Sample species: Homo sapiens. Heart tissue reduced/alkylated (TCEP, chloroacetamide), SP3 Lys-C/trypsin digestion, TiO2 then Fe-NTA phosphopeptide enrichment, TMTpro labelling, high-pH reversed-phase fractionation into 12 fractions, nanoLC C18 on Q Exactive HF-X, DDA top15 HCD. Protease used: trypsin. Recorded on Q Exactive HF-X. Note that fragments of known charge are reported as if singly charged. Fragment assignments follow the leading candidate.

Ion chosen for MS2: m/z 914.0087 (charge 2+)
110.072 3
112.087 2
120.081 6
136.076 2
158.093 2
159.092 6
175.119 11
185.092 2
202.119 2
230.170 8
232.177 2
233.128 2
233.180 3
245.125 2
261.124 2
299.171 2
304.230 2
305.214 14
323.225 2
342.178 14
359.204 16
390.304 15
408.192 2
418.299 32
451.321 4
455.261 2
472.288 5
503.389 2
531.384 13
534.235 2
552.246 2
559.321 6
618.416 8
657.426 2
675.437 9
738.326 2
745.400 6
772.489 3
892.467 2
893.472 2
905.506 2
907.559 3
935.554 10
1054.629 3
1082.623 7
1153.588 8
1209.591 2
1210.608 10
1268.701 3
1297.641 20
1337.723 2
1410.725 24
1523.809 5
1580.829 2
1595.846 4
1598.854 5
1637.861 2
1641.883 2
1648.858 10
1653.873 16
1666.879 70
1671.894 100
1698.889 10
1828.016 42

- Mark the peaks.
  175.119 = y(1) +R, 359.204 = y(3) +PS, 472.288 = y(4) +L, 559.321 = y(5) +S, 745.400 = y(6) +W, 892.467 = y(7) +F, 418.299 = b(1) +(tmtpro)-L, 531.384 = b(2) +L, 618.416 = b(3) +S, 675.437 = b(4) +G, 772.489 = b(5) +P, 935.554 = b(6) +Y, 1082.623 = b(7) +F, 1268.701 = b(8) +W, 158.093 = y(1)-NH3, 245.125 = y(2)-NH3, 342.178 = y(3)-NH3, 455.261 = y(4)-NH3, 657.426 = b(4)-H2O, 1337.723 = b(9)-H2O, 390.304 = a(1), 503.389 = a(2), 907.559 = a(6), 1054.629 = a(7), 905.506 = precursor-NH3²⁺, 408.192 = internal PYF, 112.087 = R-NH3 immonium, 120.081 = F immonium, 136.076 = Y immonium, 159.092 = W immonium, 305.214 = intact tag

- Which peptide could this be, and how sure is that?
  1) (tmtpro)-LLSGPYFWSLPSR (confidence 99%)

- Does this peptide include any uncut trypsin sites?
  No site was missed.